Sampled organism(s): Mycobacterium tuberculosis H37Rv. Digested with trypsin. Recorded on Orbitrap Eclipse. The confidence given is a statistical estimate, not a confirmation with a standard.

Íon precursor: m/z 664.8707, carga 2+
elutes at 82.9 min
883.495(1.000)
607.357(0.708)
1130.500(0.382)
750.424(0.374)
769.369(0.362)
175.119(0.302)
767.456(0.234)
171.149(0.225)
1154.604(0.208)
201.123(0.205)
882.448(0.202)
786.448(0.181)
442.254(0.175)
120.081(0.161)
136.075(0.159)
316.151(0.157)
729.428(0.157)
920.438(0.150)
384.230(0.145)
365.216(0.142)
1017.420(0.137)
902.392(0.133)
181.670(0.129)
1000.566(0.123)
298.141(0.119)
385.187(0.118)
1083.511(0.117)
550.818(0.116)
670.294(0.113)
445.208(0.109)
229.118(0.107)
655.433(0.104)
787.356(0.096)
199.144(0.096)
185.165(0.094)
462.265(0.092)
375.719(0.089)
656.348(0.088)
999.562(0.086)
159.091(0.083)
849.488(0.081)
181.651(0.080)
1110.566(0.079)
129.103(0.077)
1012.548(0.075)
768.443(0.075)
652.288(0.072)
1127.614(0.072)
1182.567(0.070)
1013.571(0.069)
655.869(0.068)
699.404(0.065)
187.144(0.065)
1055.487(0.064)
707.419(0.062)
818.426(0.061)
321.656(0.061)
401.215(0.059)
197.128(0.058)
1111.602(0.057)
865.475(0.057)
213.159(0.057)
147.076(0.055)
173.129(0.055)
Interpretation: DLSFVPLRPER, probability 0.99
Modified residues: none
Calculated monoisotopic mass: 1327.7248 Da
Precursor mass error: +1.5 ppm
Explained intensity: 36%
Backbone bonds with an ion: 6 of 10
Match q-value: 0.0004
Protein: DNA ligase C (ligC, L0TDE1)
Protein positions: 295-305
Protein's organism: Mycobacterium tuberculosis
Neutral mass: 1327.727 Da
Order taken from the database: F4-V5, P6-R8, P9-E10
Assignments:
- 120.081: imm. F
- 175.119: y1
- 201.123: a2
- 229.118: b2
- 298.141: b3-H2O
- 316.151: b3
- 375.719: y6-NH3^2
- 384.230: y6^2
- 401.215: y3
- 445.208: b4-H2O
- 550.818: y9^2
- 607.357: y10^2
- 655.869: p-H2O^2
- 656.348: p-NH3^2
- 750.424: y6-NH3
- 767.456: y6
- 849.488: y7-NH3
- 1154.604: b10
Further peaks fit a co-eluting peptide: HQGM[Oxidation]SIVLVEPGPGLTVSR/3 at m/z 665.02, with y4 462.265, b6 670.294, y7 729.428, b7 769.369, y8 786.448, b8 882.448, y9 883.495, y10 1012.548, b10 1110.566